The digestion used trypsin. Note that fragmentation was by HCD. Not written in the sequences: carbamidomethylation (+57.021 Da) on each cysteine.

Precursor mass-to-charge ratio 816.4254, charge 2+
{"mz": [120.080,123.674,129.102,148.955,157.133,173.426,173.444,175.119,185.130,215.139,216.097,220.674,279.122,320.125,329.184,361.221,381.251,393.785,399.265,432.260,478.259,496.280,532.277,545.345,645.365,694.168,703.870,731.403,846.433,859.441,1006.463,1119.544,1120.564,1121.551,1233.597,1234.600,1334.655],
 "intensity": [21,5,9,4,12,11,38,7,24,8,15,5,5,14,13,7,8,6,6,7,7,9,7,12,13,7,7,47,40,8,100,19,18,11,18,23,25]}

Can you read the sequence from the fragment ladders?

From precursor m/z 816.4254 and charge 2+, the neutral mass comes to 1630.836 Da.

y series, C-terminal end first, starting from the mass of water plus a proton (19.018):
y1 175.119: +156.101 = R
y3 361.221: +186.102 = a mass that would fit S + V
y4 432.260: +71.039 = A
y5 545.345: +113.085 = L/I
y7 731.403: +186.058 = a mass that would fit A + D, or E + G
y8 846.433: +115.030 = D
y9 1006.463: +160.030 = C(+57.02)
y10 1119.544: +113.081 = L/I
y11 1233.597: +114.053 = N
y12 1334.655: +101.058 = T
End of the y ladder to MH+: 297.19 = a stretch of undetermined residues

b ions read from the N-terminal end; the starting point is a proton (1.007):
b2 185.130: +184.123 = a mass that would fit A + L/I
b4 399.265: +214.135 = a mass that would fit L/I + T

From b 185.130, y 1334.655 and the neutral mass: 113.07 = L/I

Combined: {184.123}LTNLCD{186.058}LA{186.102}R. These steps give only the mass of each gap. Mass does not tell L from I, so L stands for either.

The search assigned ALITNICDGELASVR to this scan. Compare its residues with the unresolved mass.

184.123: AL, 184.121 by calculation
186.058: GE, 186.064 by calculation
186.102: SV, 186.100 by calculation
Its calculated mass is 1630.835 Da, and the precursor gives 1630.836.

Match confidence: 99%
Fragment matches: 1006.463 [y9]; 731.403 [y7]; 846.433 [y8]; 1334.655 [y12]; 185.130 [b2]; 1234.600 [y11 M+1]; 1119.544 [y10]; 1233.597 [y11]; 216.097 [TN internal]; 329.184 [ITN internal]; 157.133 [a2]; 545.345 [y5]; 496.280 [b5-17]; 381.251 [b4-18]; 215.139 [IT internal]; 361.221 [y3]; 175.119 [y1]; 432.260 [y4]; 399.265 [b4]